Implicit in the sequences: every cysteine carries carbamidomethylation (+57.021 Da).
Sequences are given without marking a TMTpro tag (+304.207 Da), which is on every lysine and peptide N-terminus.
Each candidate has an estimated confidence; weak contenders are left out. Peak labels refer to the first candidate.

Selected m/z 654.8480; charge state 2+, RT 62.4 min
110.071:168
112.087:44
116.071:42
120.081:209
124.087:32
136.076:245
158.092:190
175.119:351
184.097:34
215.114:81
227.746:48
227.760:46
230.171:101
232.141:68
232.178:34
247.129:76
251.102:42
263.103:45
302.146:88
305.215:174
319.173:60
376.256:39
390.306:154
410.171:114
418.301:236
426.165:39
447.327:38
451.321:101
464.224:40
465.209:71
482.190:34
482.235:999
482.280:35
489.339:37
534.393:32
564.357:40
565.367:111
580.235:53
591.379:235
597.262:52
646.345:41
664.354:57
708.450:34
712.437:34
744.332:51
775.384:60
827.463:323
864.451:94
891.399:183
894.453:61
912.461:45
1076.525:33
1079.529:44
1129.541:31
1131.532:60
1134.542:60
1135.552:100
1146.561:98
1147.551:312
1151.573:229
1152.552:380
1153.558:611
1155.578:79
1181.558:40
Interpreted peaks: {"175.119": "y1", "232.141": "y2", "319.173": "y3", "482.235": "y4", "597.262": "y5", "744.332": "y6", "891.399": "y7", "418.301": "b1", "565.367": "b2", "712.437": "b3", "827.463": "b4", "158.092": "y1-NH3", "215.114": "y2-NH3", "302.146": "y3-NH3", "464.224": "y4-H2O", "465.209": "y4-NH3", "580.235": "y5-NH3", "390.306": "a1", "251.102": "int YS", "263.103": "int FD", "410.171": "int FFD", "426.165": "int FDY", "112.087": "imm(R-NH3)", "120.081": "imm(F)", "136.076": "imm(Y)", "305.215": "cleaved tag"}
Best match: IFFDYSGR (secure)
Precursor mass error: -1.6 ppm
Share of listed intensity explained: 53%
Cleavages seen: 7 of 7
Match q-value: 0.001
Measured neutral mass: 1307.681 Da
Specificity: one end was not made by the enzyme
Stretches of unproven order: none

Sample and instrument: Sample species: Homo sapiens. Enzyme: trypsin. The data were collected using HCD fragmentation.